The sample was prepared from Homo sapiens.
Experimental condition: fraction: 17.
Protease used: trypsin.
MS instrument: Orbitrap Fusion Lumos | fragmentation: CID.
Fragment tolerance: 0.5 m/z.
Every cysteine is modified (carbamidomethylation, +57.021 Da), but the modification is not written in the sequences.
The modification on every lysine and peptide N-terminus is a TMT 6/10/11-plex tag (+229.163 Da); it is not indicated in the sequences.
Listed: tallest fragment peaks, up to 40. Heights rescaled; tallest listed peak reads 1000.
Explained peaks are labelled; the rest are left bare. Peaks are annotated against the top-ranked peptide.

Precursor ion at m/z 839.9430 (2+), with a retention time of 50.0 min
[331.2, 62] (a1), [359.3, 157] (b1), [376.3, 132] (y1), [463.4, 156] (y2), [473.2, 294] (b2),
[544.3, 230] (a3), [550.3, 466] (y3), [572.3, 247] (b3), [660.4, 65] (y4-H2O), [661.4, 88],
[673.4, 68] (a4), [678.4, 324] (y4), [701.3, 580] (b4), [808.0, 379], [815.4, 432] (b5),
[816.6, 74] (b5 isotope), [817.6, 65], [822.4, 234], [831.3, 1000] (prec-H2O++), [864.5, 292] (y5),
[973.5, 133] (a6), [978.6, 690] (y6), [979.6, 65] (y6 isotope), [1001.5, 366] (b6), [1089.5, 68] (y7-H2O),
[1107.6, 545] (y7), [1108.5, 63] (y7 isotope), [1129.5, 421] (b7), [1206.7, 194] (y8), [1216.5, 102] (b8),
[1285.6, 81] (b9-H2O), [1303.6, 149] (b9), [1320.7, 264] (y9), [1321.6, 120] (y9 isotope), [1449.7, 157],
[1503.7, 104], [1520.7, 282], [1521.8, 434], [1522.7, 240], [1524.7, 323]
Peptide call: ENVENWQSSK
ID confidence: confident
PTMs: only the fixed ones
Molecular formula: C67[13C]8H117N17[15N]2O24
Share of listed intensity explained: 77%
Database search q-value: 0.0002
From protein: Pre-mRNA cleavage complex 2 protein Pcf11 (PCF11, O94913)
Position in protein: 583-592